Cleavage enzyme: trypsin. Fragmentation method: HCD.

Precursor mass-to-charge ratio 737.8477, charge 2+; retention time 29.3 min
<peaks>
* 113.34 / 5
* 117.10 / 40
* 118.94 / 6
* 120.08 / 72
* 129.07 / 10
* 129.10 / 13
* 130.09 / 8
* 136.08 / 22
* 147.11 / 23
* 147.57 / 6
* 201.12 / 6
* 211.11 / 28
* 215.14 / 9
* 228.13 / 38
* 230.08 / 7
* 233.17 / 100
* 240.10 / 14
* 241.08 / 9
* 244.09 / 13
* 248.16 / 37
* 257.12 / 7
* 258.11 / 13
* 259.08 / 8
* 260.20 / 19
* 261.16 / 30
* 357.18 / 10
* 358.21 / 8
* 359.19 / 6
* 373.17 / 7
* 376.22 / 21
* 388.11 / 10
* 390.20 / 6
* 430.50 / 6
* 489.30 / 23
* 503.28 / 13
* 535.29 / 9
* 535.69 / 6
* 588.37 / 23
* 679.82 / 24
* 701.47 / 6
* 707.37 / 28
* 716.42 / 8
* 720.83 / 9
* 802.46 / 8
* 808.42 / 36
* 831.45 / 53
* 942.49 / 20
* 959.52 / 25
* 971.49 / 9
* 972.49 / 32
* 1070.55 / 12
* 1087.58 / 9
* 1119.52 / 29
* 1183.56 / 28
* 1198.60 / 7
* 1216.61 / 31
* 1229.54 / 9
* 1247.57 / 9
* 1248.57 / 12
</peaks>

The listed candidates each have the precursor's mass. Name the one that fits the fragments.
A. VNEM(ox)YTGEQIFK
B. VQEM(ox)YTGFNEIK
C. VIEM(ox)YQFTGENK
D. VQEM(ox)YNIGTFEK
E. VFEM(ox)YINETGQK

Pick B, VQEM(ox)YTGFNEIK. How many b and y ions does each candidate match? 1 for A, 9 for B, 3 for C, 6 for D and 1 for E.

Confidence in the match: firm
Peak assignments:
147.11 → y1
260.20 → y2
503.28 → y4
707.37 → y6
808.42 → y7
971.49 → y8
1247.57 → y10
228.13 → b2
357.18 → b3
129.10 → y1-H2O
130.09 → y1-NH3
1183.56 → y10-CH4SO
1229.54 → y10-H2O
211.11 → b2-NH3
120.08 → Imm-F
136.08 → Imm-Y
1248.57 → y10 isotope